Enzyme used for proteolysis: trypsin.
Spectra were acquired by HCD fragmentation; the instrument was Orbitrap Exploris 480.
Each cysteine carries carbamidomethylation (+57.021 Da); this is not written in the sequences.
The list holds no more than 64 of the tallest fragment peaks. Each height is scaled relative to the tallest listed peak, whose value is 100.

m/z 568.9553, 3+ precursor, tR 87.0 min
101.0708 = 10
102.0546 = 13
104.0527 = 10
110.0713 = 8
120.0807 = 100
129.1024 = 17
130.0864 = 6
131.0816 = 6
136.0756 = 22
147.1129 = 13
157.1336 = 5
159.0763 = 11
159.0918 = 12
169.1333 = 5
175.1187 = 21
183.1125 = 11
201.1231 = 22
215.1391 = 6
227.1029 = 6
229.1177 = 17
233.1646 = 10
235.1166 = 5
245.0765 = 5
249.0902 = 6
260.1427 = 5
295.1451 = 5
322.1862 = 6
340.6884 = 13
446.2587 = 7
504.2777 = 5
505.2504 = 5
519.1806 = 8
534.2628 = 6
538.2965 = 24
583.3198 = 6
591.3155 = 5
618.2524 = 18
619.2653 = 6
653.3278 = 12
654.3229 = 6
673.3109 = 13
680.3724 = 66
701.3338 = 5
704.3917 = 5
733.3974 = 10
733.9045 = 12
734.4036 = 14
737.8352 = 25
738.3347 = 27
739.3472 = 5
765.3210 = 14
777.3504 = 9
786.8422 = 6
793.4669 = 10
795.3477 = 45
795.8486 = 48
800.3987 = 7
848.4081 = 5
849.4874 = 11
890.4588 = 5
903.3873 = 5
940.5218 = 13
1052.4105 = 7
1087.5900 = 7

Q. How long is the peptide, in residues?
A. The peptide has 14 residues.

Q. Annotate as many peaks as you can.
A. imm Q at 101.0708, imm E at 102.0546, imm M at 104.0527, imm H at 110.0713, imm F at 120.0807, y1-H2O at 129.1024, y1-NH3 at 130.0864, y1 at 147.1129, a2 at 249.0902, y6 2+ at 340.6884, y4 at 446.2587, b4 at 519.1806, int(PHEGL) at 534.2628, y5 at 583.3198, b5 at 618.2524, y6 at 680.3724, b6 at 765.3210, y8 at 940.5218, y9 at 1087.5900

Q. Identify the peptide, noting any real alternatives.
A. M(ox)EQNVFFLPHEGLK [0.98]

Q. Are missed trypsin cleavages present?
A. None.

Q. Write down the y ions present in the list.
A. y1, y4, y5, y6, y8 and y9.

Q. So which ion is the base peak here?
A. m/z 120.0807, ion imm F, the immonium ion of phenylalanine.